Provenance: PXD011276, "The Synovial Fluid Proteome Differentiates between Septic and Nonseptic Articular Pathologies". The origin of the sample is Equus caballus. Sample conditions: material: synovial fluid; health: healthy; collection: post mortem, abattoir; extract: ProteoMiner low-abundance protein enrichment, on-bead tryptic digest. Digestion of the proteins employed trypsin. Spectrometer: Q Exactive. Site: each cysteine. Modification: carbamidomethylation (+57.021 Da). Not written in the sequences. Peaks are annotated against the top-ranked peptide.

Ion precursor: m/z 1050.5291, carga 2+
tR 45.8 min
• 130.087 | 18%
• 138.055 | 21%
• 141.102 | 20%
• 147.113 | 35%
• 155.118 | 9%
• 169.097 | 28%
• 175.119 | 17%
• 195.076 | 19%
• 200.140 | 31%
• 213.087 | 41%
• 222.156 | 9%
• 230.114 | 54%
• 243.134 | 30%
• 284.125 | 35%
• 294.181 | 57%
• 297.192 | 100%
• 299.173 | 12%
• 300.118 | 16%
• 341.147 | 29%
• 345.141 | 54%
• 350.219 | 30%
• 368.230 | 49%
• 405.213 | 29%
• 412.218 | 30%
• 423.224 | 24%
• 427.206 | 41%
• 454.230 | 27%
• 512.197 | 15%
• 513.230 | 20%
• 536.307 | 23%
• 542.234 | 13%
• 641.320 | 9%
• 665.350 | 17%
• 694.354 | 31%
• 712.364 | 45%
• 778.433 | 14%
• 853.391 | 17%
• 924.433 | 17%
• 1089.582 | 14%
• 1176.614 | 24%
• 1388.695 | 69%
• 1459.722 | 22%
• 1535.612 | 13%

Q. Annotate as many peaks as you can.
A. y_1 = 147.11; y_2 = 294.18; y_3 = 423.22; y_4 = 536.31; y_5 = 665.35; y_6 = 778.43; y_9 = 1089.58; y_10 = 1176.61; y_12 = 1388.70; y_13 = 1459.72; b_2 = 230.11; b_3 = 345.14; b_5 = 513.23; b_6 = 641.32; b_7 = 712.36; b_9 = 924.43; y_1-NH3 = 130.09; y_3-H2O = 405.21; b_2-NH3 = 213.09; b_7-H2O = 694.35; int. PA-CO = 141.10; int. PA = 169.10; int. AK = 200.14; int. LE = 243.13; int. DPA = 284.13; int. PAK = 297.19; int. PDS = 300.12; int. QDP = 341.15; int. PAKA = 368.23; int. DPAK = 412.22; int. PDSPD = 512.20

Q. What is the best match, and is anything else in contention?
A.
- TQDPAKAPDSPDVLEIEFK, very strong, 99%

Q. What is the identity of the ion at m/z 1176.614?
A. m/z 1176.614 is due to y_10, that is, the last 10 residues (SPDVLEIEFK), charge 1+.